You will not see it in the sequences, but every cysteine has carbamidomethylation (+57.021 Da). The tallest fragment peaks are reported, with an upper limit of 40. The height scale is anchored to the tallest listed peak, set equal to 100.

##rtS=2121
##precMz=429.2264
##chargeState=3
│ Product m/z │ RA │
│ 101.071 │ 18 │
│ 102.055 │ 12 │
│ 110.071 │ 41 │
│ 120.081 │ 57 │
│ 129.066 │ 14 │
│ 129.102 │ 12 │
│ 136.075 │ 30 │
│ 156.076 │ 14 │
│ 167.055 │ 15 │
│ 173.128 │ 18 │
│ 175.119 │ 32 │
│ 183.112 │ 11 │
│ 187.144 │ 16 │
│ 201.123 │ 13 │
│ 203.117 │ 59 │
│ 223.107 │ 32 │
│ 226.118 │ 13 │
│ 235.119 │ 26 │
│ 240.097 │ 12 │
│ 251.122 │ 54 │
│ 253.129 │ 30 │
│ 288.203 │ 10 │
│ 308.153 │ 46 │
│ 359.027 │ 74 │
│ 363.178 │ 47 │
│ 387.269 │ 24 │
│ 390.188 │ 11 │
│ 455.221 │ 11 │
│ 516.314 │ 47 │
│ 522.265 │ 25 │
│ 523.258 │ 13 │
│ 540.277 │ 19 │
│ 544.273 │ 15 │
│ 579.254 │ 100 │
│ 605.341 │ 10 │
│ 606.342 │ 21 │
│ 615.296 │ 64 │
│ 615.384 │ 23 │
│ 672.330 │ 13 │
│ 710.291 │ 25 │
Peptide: QQTVTIPQHPH - fairly confident
PTMs: none; Formula: C56H88N18O17; Monoisotopic mass: 1284.6575 Da; Matched intensity: 29%; Cleavages seen: 4 of 10; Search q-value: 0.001; Observed mass: 1284.657 Da
What each peak is: 156.076 = y1, 253.129 = y2, 390.188 = y3, 615.296 = y5, 308.153 = y5^2+, 235.119 = y2-H2O, 240.097 = b2-NH3, 540.277 = b5-H2O, 101.071 = a1, 363.178 = PQH internal, 110.071 = H immonium

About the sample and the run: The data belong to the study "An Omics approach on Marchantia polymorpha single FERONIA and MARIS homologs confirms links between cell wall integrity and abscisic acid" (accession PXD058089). The origin of the sample is Marchantia polymorpha. The sample: run type: fraction series; material: thallus with rhizoids; pooled conditions: Tak-1, Tak-2, Mpfer-1, Mpmri-1; extract: strong cation exchange fractionation; fraction: SCX fraction 8. Digestion protease: trypsin. Recorded with HCD fragmentation (instrument: Q Exactive Plus).